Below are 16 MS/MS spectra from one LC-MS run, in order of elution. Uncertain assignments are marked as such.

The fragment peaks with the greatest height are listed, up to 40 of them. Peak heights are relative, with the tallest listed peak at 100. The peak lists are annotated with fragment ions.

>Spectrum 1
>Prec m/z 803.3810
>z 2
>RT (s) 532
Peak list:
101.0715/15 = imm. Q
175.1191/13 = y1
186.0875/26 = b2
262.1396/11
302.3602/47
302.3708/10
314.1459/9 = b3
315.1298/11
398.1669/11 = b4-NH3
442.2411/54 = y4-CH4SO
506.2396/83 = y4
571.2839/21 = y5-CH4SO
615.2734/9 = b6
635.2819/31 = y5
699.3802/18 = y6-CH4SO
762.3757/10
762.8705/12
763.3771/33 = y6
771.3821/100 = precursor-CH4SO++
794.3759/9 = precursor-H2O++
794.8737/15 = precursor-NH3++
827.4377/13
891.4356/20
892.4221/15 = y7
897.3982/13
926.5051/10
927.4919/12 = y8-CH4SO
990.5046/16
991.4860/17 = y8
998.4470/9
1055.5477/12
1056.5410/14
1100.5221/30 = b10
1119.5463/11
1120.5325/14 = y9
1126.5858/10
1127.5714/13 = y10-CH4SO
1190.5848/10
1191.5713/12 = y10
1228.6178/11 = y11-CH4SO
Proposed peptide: ANQTAEVQ[Deamidated]KEPSM[Oxidation]R (80%); else ANQ[Deamidated]TAEVQKEPSM[Oxidation]R (15%)
Same sequence; the site is what is uncertain.
Neutral mass: 1604.747 Da

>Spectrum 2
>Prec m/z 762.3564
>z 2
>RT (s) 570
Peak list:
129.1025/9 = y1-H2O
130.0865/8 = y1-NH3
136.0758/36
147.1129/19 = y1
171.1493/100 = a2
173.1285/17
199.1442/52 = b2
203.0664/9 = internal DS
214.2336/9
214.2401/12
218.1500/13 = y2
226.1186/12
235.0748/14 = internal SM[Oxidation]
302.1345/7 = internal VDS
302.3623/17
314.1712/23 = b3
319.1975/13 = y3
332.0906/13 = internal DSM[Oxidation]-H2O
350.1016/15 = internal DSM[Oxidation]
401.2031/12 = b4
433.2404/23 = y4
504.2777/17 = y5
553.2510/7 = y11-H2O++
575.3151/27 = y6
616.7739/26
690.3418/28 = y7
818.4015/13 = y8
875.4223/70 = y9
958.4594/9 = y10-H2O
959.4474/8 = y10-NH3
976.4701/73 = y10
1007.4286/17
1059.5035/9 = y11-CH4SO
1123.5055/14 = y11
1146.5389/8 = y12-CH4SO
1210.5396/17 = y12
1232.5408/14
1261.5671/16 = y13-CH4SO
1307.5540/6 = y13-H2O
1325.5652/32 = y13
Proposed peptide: VVDSM[Oxidation]TGQDAANTAK (99%)
Mods: oxidation on M5; Molecular formula: C60H102N18O26S; Bond coverage: 13 of 14; Neutral mass: 1522.698 Da

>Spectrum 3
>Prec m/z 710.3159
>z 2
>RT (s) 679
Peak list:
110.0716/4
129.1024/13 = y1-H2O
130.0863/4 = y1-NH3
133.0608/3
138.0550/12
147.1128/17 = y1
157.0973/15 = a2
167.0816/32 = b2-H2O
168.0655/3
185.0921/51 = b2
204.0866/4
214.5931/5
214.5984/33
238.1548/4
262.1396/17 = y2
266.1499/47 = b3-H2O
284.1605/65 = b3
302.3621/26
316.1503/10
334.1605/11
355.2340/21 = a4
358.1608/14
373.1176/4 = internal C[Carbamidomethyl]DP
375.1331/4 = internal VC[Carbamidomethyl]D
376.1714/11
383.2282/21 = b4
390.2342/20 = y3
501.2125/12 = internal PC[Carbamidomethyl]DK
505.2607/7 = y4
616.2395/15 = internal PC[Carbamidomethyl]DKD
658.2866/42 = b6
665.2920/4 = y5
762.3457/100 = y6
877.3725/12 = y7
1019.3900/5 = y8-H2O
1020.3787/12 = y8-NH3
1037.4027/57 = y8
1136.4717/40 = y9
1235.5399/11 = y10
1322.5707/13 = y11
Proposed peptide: PSVVC[Carbamidomethyl]DPC[Carbamidomethyl]DKDK (99%)
Mods: carbamidomethylation on C5 and carbamidomethylation on C8; Molecular formula: C57H94N16O22S2; Bond coverage: 11 of 11; Neutral mass: 1418.617 Da

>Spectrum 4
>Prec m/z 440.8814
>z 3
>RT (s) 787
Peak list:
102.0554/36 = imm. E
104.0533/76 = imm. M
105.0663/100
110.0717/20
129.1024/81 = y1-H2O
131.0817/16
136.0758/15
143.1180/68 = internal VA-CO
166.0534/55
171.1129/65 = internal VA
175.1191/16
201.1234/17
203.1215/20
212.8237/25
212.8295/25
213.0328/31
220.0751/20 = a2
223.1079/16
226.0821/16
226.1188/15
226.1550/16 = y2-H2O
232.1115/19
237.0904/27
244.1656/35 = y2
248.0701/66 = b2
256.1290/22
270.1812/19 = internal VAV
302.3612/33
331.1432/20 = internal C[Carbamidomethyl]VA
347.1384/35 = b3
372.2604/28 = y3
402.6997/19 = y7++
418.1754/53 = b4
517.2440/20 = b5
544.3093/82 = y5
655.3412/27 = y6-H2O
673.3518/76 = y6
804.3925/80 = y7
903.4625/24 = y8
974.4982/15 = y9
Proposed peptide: SC[Carbamidomethyl]VAVMEGDKPK (99%)
Mods: carbamidomethylation on C2; Molecular formula: C54H93N15O19S2; Bond coverage: 8 of 11; Neutral mass: 1319.622 Da

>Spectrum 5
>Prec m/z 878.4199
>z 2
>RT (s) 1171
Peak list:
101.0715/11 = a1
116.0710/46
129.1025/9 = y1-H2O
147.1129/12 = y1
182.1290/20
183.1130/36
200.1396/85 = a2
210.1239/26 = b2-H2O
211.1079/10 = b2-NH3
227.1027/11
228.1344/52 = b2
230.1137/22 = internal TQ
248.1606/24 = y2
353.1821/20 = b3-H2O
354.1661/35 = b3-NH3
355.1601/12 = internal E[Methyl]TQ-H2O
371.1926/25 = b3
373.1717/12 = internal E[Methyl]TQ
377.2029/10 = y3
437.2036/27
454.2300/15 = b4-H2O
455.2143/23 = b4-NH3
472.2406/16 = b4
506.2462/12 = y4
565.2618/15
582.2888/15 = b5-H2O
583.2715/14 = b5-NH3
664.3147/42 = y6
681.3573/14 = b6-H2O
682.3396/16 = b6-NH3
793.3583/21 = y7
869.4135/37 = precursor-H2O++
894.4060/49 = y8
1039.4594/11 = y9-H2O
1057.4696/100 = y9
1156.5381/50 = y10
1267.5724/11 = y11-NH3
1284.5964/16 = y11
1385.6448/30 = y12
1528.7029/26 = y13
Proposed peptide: QVE[Methyl]TQVYTEGTEETK (90%)
Mods: methylation on E3; Molecular formula: C74H118N18O31; Bond coverage: 12 of 14; Neutral mass: 1754.825 Da

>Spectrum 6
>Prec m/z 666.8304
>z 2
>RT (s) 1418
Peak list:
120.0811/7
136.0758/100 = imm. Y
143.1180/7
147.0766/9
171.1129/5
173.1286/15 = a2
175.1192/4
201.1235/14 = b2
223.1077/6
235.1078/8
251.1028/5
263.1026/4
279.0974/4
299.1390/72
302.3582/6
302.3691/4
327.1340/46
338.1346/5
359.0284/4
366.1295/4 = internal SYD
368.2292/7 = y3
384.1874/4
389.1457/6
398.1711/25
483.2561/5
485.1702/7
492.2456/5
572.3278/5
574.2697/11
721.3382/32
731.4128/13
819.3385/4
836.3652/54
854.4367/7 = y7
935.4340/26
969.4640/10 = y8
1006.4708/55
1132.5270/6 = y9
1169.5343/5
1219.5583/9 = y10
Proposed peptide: ISYDTQEQHVL (80%)
Neutral mass: 1331.646 Da

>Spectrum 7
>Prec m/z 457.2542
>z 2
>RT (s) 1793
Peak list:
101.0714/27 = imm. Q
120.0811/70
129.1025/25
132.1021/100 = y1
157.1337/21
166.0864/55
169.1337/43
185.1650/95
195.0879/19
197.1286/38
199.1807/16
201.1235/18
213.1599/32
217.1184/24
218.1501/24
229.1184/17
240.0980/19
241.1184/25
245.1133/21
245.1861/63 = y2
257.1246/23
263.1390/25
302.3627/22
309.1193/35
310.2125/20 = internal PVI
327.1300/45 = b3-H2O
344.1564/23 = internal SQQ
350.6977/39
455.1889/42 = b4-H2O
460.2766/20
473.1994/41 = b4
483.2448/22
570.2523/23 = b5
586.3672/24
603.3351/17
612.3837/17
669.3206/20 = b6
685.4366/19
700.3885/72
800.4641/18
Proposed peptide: ESQQPVIL (98%)
Mods: none; Molecular formula: C40H68N10O14; Bond coverage: 4 of 7; Neutral mass: 912.494 Da

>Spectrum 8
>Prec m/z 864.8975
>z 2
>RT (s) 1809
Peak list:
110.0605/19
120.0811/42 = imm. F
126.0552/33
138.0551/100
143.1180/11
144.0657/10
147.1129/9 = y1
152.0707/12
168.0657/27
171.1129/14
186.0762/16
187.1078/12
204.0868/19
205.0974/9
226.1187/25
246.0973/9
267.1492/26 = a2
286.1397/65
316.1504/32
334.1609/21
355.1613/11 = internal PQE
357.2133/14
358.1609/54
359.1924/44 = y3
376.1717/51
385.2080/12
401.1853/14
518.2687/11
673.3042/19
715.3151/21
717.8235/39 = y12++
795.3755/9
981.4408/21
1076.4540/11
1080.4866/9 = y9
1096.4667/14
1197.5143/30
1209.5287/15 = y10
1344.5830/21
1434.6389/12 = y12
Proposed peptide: FFPQENSIEYDPDK (75%)
Neutral mass: 1727.780 Da

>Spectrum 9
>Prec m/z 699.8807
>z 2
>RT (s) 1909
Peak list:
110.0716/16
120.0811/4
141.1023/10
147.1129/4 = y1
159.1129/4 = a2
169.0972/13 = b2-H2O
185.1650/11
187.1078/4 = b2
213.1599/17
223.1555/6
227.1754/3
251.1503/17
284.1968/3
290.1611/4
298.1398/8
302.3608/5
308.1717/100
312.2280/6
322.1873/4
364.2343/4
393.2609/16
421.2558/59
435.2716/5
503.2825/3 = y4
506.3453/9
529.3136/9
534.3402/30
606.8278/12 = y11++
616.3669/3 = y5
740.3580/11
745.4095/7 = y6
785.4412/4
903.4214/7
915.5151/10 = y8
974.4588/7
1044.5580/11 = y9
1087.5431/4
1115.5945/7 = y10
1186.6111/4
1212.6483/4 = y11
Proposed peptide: VSPAEGIEINLQ[Deamidated]K (65%); else VSPAEGIEIN[Deamidated]LQK (35%)
Same sequence; the site is what is uncertain.
Neutral mass: 1397.747 Da

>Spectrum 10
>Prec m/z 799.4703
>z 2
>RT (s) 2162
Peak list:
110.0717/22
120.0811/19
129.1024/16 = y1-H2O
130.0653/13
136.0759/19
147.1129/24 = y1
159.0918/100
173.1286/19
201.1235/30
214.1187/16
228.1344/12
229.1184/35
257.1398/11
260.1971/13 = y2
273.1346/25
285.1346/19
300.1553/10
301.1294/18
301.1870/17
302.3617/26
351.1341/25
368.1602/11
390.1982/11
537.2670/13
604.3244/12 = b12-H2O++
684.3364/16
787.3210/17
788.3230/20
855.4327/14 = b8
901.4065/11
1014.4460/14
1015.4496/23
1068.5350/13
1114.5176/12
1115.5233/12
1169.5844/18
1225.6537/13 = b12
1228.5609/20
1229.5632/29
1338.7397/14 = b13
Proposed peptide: ATQRPSVDVLTGLIK (80%)
Neutral mass: 1596.926 Da

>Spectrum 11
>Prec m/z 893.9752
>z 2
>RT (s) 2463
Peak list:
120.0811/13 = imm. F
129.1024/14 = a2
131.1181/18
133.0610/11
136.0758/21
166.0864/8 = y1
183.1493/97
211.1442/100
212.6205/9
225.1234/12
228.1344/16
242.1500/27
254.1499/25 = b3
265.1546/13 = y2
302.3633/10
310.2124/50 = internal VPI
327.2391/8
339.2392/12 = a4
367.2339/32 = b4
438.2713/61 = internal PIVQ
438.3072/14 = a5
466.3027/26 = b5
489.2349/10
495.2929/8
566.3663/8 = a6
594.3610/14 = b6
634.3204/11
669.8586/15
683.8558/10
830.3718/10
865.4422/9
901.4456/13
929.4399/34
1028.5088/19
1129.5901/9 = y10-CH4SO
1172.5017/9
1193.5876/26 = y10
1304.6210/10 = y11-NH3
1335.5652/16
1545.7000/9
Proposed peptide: GVPIVQPLDKDM[Oxidation]NVVF (90%)
Mods: oxidation on M12; Molecular formula: C81H131N19O24S; Bond coverage: 6 of 15; Neutral mass: 1785.936 Da

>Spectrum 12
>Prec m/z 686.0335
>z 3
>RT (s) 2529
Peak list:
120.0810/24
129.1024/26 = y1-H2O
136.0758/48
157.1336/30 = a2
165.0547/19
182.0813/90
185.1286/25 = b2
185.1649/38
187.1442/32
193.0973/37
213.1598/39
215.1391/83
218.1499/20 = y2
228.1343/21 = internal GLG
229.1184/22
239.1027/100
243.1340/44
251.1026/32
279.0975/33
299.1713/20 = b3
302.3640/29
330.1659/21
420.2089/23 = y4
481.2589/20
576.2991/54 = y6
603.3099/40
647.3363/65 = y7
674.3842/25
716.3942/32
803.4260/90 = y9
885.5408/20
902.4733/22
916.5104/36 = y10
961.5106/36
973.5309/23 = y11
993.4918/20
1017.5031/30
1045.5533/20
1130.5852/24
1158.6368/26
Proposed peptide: AINPQM[Oxidation]IGQLGLGVAGVSDAK with an M+1 precursor (50%); else AINPQ[Deamidated]M[Oxidation]IGQLGLGVAGVSDAK (20%); else AINPQM[Oxidation]IGQ[Deamidated]LGLGVAGVSDAK (20%)
Neutral mass: 2055.079 Da (M+1 peak)

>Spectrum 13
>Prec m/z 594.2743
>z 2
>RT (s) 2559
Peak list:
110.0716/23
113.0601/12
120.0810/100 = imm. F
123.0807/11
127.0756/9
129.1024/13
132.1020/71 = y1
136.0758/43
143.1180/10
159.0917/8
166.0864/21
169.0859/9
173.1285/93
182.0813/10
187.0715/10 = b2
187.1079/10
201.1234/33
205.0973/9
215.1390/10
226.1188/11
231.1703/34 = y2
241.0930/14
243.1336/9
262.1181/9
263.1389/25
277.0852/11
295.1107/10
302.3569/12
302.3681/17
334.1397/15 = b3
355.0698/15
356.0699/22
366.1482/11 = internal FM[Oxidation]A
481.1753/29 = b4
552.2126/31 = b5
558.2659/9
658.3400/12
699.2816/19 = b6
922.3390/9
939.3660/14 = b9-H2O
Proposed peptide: ADFM[Oxidation]AFNGSVL (99%)
Mods: oxidation on M4; Molecular formula: C53H78N12O17S; Bond coverage: 7 of 10; Neutral mass: 1186.534 Da

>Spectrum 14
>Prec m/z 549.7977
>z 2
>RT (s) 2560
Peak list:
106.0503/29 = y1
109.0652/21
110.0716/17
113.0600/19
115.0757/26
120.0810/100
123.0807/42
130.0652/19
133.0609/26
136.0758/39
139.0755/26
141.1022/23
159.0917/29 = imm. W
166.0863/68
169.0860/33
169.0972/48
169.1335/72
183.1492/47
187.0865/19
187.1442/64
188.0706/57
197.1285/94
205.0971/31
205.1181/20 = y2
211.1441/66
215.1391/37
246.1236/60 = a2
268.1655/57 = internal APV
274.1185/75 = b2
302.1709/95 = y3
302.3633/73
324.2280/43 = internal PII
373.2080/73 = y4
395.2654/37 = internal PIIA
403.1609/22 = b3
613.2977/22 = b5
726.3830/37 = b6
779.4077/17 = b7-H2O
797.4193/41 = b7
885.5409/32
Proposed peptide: SWQ[Deamidated]PIIAPVS (99%)
Mods: deamidation on Q3; Molecular formula: C52H79N11O15; Bond coverage: 7 of 9; Neutral mass: 1097.581 Da

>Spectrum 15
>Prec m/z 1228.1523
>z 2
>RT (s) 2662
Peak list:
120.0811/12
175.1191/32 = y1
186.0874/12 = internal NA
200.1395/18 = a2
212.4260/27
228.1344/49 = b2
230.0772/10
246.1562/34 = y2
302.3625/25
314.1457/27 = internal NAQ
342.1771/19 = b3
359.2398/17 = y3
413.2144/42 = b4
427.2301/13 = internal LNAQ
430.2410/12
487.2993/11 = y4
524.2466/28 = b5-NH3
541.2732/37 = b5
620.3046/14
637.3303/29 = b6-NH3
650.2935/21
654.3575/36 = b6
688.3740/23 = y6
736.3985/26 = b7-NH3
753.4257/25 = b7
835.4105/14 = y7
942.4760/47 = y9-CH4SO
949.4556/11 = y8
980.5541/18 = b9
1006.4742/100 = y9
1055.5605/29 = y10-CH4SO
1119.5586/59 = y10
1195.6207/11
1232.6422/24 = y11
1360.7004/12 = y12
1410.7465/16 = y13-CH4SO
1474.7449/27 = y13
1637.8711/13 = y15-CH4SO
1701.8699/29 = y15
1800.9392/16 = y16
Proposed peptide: NLNAQIVNLNQIIGNM[Oxidation]SNQIAR with an M+1 precursor (99%)
Mods: oxidation on M16; Molecular formula: C102H176N34O34S; Bond coverage: 18 of 21; Neutral mass: 2454.290 Da (M+1 peak)

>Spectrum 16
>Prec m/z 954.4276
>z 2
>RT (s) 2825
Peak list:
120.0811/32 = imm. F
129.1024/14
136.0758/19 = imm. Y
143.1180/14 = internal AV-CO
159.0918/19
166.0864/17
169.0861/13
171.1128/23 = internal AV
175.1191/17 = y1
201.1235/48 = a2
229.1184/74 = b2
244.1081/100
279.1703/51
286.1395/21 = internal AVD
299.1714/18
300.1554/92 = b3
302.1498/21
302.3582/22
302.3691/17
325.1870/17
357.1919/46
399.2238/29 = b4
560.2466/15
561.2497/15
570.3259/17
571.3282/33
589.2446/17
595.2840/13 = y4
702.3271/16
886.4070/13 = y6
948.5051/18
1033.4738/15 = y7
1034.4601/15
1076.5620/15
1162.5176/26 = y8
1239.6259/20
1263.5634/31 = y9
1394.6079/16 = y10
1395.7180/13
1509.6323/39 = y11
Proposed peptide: DLAVDMTQ[Deamidated]FYQQYER (95%)
Mods: deamidation on Q8; Molecular formula: C84H122N20O29S; Bond coverage: 10 of 14; Neutral mass: 1906.841 Da

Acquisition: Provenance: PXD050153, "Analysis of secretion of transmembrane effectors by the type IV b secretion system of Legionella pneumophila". Source organism: Legionella pneumophila. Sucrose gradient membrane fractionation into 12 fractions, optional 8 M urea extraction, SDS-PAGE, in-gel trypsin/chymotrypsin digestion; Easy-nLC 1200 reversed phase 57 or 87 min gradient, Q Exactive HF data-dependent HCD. Protein cleavage by trypsin. Fragment ions were generated by HCD.